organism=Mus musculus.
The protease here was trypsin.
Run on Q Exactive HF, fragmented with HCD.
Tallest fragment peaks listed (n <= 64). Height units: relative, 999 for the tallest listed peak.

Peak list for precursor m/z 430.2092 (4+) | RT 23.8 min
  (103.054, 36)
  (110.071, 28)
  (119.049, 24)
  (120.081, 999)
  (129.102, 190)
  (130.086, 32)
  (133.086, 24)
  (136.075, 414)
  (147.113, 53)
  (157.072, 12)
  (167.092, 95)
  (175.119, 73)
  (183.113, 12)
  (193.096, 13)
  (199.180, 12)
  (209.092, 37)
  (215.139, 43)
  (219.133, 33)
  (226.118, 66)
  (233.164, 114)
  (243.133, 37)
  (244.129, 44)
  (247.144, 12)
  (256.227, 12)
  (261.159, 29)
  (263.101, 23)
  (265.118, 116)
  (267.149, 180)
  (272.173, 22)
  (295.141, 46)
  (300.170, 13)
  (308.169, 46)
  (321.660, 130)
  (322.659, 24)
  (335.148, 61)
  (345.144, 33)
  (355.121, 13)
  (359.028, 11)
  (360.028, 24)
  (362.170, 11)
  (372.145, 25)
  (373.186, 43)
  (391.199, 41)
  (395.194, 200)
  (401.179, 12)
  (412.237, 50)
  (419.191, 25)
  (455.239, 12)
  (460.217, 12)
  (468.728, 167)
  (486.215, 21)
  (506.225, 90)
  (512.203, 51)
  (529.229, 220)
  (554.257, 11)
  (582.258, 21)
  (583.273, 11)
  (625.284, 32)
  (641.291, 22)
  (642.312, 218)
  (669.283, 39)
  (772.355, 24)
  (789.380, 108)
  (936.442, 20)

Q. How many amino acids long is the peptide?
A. Its length is 12 residues.

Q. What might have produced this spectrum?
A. DKFDYLFFIH(cam)C(cam)R (confidence 0.90)

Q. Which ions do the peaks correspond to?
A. 175.119 is y_1, 335.148 is y_2, 529.229 is y_3, 265.118 is y_3++, 642.312 is y_4, 321.660 is y_4++, 789.380 is y_5, 395.194 is y_5++, 936.442 is y_6, 468.728 is y_6++, 244.129 is b_2, 391.199 is b_3, 506.225 is b_4, 669.283 is b_5, 772.355 is b_11++, 512.203 is y_3-NH3, 625.284 is y_4-NH3, 460.217 is y_6-NH3++, 226.118 is b_2-H2O, 373.186 is b_3-H2O, 641.291 is a_5, 233.164 is internal LF-CO, 261.159 is internal LF, 263.101 is internal FD, 267.149 is internal FF-CO, 295.141 is internal FF, 308.169 is internal IH(cam), 455.239 is internal FIH(cam), 554.257 is internal KFDY, 110.071 is H immonium, 120.081 is F immonium, 136.075 is Y immonium

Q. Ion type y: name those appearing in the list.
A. y1, y2, y3, y4, y5 and y6.

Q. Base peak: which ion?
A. At m/z 120.081: F immonium, corresponding to the immonium ion of phenylalanine.

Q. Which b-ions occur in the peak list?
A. b2, b3, b4, b5 and b11.

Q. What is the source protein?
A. NACHT, LRR and PYD domains-containing protein 3 (Nlrp3, Q8R4B8), residues 247 to 258.